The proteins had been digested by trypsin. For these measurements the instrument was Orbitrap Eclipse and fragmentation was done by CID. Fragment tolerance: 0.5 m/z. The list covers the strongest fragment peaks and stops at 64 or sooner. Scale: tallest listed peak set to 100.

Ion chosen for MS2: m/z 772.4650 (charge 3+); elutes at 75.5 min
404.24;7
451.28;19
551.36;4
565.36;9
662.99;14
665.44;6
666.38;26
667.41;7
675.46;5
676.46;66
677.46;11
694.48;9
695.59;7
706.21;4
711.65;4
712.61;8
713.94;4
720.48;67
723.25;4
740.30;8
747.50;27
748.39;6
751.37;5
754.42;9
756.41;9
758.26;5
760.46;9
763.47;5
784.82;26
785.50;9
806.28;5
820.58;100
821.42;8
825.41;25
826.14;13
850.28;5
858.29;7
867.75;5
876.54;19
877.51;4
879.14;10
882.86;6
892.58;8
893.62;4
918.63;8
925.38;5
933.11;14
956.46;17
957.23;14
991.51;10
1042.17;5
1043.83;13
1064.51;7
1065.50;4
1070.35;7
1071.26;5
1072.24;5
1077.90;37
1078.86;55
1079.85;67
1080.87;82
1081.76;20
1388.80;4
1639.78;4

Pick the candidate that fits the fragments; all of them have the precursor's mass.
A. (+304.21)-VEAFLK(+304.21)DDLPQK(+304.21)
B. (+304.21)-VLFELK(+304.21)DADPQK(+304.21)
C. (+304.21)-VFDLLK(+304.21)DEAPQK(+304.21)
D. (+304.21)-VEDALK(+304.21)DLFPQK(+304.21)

Answer: C
The matched b and y ions number 10 for A, 8 for B, 19 for C and 7 for D.

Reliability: 99%
Peak assignments: 404.24 = b1 | 451.28 = y1 | 551.36 = b2 | 662.99 = b6++ | 666.38 = b3 | 667.41 = b3 isotope | 676.46 = y3 | 677.46 = y3 isotope | 712.61 = y7++ | 720.48 = b7++ | 747.50 = y4 | 748.39 = y4 isotope | 760.46 = y8-NH3++ or y8-H2O++ | 784.82 = b8++ | 820.58 = b9++ | 825.41 = y9++ | 876.54 = y5 | 877.51 = y5 isotope | 892.58 = b5 | 893.62 = b5 isotope | 933.11 = b11++ | 956.46 = y11++ | 991.51 = y6